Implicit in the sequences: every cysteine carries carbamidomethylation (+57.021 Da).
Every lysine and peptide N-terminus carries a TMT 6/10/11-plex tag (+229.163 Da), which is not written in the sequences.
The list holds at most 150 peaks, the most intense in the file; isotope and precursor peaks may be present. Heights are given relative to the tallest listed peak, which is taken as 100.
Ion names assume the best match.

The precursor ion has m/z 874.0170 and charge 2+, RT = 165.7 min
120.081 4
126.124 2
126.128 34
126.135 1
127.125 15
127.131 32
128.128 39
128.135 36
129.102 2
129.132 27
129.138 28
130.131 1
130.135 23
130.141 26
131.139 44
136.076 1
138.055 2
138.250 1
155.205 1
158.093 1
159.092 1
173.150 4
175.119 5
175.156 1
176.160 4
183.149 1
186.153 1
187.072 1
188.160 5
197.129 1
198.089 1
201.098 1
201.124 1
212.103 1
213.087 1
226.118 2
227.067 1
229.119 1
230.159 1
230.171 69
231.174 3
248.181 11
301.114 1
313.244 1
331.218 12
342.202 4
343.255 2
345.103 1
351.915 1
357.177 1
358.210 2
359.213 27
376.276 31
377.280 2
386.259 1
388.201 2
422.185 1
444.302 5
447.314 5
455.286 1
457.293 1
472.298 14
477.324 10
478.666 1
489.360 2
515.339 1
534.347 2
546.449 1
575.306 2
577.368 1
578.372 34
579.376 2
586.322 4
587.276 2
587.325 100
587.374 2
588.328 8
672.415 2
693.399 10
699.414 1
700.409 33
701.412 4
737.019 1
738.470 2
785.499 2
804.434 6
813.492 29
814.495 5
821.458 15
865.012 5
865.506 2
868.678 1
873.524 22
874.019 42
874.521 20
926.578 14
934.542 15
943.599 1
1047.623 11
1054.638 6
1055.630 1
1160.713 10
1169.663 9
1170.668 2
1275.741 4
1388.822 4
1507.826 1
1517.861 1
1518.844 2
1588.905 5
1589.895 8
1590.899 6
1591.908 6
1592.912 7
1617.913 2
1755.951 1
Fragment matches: 376.276 -> y1 +K, 477.324 -> y2 +T, 578.372 -> y3 +T, 693.399 -> y4 +D, 821.458 -> y5 +Q, 934.542 -> y6 +L, 1047.623 -> y7 +L, 1160.713 -> y8 +I, 1275.741 -> y9 +D, 1388.822 -> y10 +L, 359.213 -> b1 +E, 472.298 -> b2 +L, 587.325 -> b3 +D, 700.409 -> b4 +I, 813.492 -> b5 +L, 926.578 -> b6 +L, 1054.638 -> b7 +Q, 1169.663 -> b8 +D, 804.434 -> y5-NH3, 331.218 -> a1, 444.302 -> a2, 672.415 -> a4, 785.499 -> a5, 865.012 -> precursor-H2O²⁺, 874.019 -> precursor²⁺, 201.124 -> int LD-CO, 229.119 -> int LD, 342.202 -> int LDI, 357.177 -> int LQD, 455.286 -> int LDIL, 230.171 -> cleaved tag, 126.124 -> reporter ion, 126.128 -> reporter ion, 126.135 -> reporter ion, 127.125 -> reporter ion, 127.131 -> reporter ion, 128.128 -> reporter ion, 128.135 -> reporter ion, 129.132 -> reporter ion, 129.138 -> reporter ion, 130.131 -> reporter ion, 130.135 -> reporter ion, 130.141 -> reporter ion, 131.139 -> reporter ion, 231.174 -> cleaved tag 13C, 377.280 -> y1 13C, 579.376 -> y3 13C, 588.328 -> b3 13C, 701.412 -> b4 13C, 814.495 -> b5 13C, 865.506 -> precursor-H2O²⁺ 13C, 874.521 -> precursor²⁺ 13C, 1170.668 -> b8 13C
Candidate peptides: {"ELDILLQDTTK": "high, 99%"}
Formula: C72[13C]8H137N15[15N]2O25
Error: +0.8 ppm
Intensity explained: 85%
Bond coverage: 10 of 10
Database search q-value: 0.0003
Observed mass: 1746.019 Da
Order not fixed by the main ion series: none

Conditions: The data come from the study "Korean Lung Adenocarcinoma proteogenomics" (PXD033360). Biological source: Homo sapiens. Experimental condition: material: lung tissue; clinical group: never-smoker lung adenocarcinoma without EGFR or ALK alteration; extract: tryptic peptides, high-pH reversed-phase fraction, global proteome; fraction: 15. Enzymatic digestion was performed using trypsin. Spectra were acquired by HCD fragmentation; the instrument was Q Exactive.